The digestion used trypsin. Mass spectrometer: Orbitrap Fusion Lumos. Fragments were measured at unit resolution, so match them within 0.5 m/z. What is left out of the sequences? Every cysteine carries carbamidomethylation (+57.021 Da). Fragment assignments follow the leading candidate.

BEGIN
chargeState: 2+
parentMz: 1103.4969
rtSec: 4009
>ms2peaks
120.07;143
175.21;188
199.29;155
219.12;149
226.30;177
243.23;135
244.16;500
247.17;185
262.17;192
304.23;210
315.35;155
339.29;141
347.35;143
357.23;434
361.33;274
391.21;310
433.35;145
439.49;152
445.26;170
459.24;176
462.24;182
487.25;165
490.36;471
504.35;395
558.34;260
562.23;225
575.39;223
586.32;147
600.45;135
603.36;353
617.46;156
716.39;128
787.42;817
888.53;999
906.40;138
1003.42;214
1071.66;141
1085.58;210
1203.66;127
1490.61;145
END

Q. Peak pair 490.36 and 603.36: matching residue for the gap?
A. The gap amounts to 113.00; the matching residue is leucine or isoleucine (L/I) at residue mass 113.08.

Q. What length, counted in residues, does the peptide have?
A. Residues: 19.

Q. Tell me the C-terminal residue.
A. Arginine (R)

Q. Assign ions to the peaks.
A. {"175.21": "y1 +R", "304.23": "y2 +E", "433.35": "y3 +E", "562.23": "y4 +E", "787.42": "y6 +PQ", "1003.42": "y8 +DT", "1490.61": "y13", "247.17": "b2 +VF", "361.33": "b3 +N", "490.36": "b4 +E", "603.36": "b5 +L", "716.39": "b6 +I", "586.32": "b5-NH3", "219.12": "a2", "462.24": "a4", "575.39": "a5", "888.53": "b8 or y7", "1203.66": "y10 or b11", "120.07": "imm(F)"}

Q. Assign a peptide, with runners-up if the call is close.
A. VFNELIGDDEADTPQEEER - 99%

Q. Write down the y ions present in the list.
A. y1, y2, y3, y4, y6, y8 and y13.

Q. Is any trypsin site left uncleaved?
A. Missed sites: 0.

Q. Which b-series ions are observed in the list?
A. b2, b3, b4, b5 and b6.